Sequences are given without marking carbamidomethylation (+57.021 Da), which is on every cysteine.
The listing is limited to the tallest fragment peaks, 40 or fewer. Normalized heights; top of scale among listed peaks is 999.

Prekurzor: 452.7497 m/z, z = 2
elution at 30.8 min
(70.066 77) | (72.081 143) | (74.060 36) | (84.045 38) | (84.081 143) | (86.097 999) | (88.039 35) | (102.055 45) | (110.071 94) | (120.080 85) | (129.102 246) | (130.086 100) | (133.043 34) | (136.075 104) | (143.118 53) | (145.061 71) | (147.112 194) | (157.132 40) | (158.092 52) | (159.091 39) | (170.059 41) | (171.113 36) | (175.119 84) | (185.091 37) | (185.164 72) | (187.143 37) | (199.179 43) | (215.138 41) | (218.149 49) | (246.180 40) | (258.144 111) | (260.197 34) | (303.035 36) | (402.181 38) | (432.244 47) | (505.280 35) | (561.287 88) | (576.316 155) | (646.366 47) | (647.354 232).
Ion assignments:
- y1, 147.112
- y2, 246.180
- y4, 505.280
- y5, 576.316
- y6, 647.354
- b2, 145.061
- b3, 258.144
- y1-H2O, 129.102
- y1-NH3, 130.086
- int. GL-CO, 143.118
- int. GL, 171.113
- int. AACV, 402.181
- V immonium, 72.081
- K-NH3 immonium, 84.081
- L/I immonium, 86.097
- C(cam) immonium, 133.043
Peptide matches: {"SGLAACVVK": "99%"}
Modified residues: only the fixed ones | Calculated mass: 903.4848 Da | Explained intensity: 67% | Bonds covered: 6 of 8 | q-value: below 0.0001 | Protein match: Kelch-like protein diablo (A0A7M7Q1C6) | Precursor neutral mass: 903.485 Da | Residues the ladder does not order: S1-G2, C6-V7

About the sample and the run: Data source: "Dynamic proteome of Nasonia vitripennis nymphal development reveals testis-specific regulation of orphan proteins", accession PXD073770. Species sampled: Nasonia vitripennis. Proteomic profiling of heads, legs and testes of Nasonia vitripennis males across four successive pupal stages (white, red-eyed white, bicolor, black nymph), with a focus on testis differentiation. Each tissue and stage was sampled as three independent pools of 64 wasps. Proteolysis: trypsin. The instrument was Q Exactive HF.